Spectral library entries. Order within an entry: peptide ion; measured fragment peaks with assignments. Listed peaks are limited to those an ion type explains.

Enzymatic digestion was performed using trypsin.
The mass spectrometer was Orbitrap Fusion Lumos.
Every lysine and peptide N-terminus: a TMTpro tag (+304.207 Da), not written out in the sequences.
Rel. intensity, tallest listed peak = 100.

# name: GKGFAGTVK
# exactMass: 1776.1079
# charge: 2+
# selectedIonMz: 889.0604
Peak, Mass, Int., assignment
1, 451.320, 100, y1
2, 880.057, 62, precursor-H2O 2+
3, 1326.800, 54, b8
4, 708.456, 53, y4
5, 1069.666, 48, b5
6, 983.586, 48, y7
7, 794.538, 45, b2
8, 998.629, 41, b4
9, 1227.733, 35, b7
10, 779.494, 34, y5
11, 305.214, 33, whole tag
12, 550.389, 27, y2
13, 970.638, 23, a4
14, 663.901, 22, b8 2+
15, 1308.795, 20, b8-H2O
16, 851.559, 19, b3
17, 1126.685, 18, b6
18, 766.542, 16, a2
19, 1298.803, 14, a8
20, 614.371, 14, b7 2+
21, 926.561, 13, y6
Confidence: near certain, 99%

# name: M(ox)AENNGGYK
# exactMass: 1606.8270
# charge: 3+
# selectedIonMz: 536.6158
Peak, Mass, Int., assignment
1, 451.320, 100, y1
2, 136.076, 44, Y immonium
3, 452.251, 36, b1
4, 523.287, 25, b2
5, 614.384, 19, y2
6, 652.329, 13, b3
7, 305.215, 13, whole tag
8, 671.406, 12, y3
9, 728.426, 11, y4
10, 588.331, 11, b3-CH4SO
11, 459.290, 7, b2-CH4SO
12, 766.371, 6, b4
13, 702.378, 5, b4-CH4SO
14, 307.696, 4, y2 2+
15, 229.093, 4, int. NN
Confidence: near certain, 99%

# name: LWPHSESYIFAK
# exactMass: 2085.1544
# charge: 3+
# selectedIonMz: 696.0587
Peak, Mass, Int., assignment
1, 451.321, 100, y1
2, 571.301, 78, b7 2+
3, 562.293, 76, b7-H2O 2+
4, 604.377, 65, b2
5, 419.748, 60, b4 2+
6, 305.214, 50, whole tag
7, 418.298, 46, b1
8, 527.783, 46, b6 2+
9, 669.425, 46, y3
10, 522.355, 45, y2
11, 652.831, 34, b8 2+
12, 643.828, 30, b8-H2O 2+
13, 782.504, 24, y4
Confidence: near certain, 99%

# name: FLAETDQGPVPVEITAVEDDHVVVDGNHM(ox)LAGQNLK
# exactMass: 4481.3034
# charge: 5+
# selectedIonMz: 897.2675
Peak, Mass, Int., assignment
1, 636.404, 100, b3
2, 765.445, 91, b4
3, 565.365, 83, b2
4, 1041.204, 79, y26 3+ 13C
5, 326.171, 75, int. PVE
6, 169.133, 61, int. PV-CO
7, 1166.600, 60, b8
8, 451.319, 58, y1
9, 981.519, 53, b6
10, 863.523, 53, y5
11, 452.283, 44, b1
12, 1109.581, 39, b7
13, 197.128, 37, int. PV
14, 866.493, 30, b5
15, 934.566, 26, y6
16, 439.255, 25, int. PVEI
17, 611.342, 24, int. PVEITA
18, 1040.871, 22, y26 3+
19, 564.404, 22, y2
20, 1291.155, 18, y21 2+
21, 678.446, 18, y3
22, 1047.645, 17, y7
23, 751.909, 16, y11 2+
24, 1206.099, 16, y19 2+
25, 522.291, 15, int. PVPVE
26, 1174.103, 15, y19-CH4SO 2+
27, 155.082, 15, int. GP
Confidence: near certain, 99%

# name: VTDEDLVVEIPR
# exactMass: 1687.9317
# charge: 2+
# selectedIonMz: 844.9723
Peak, Mass, Int., assignment
1, 825.517, 100, y7
2, 1069.587, 68, y9
3, 864.425, 62, b5
4, 1285.661, 56, y11
5, 385.255, 53, y3
6, 404.282, 47, b1
7, 977.507, 42, b6
8, 1076.577, 36, b7
9, 272.171, 32, y2
10, 620.355, 27, b3
11, 1304.685, 26, b9
12, 376.287, 24, a1
13, 255.145, 21, y2-NH3
14, 940.544, 20, y8
15, 305.213, 17, whole tag
16, 1175.646, 17, b8
17, 1184.609, 17, y10
18, 835.969, 12, precursor-H2O 2+
19, 514.298, 12, y4
20, 505.330, 11, b2
21, 712.432, 11, y6
22, 613.362, 9, y5
23, 175.118, 8, y1
24, 749.398, 7, b4
Confidence: near certain, 99%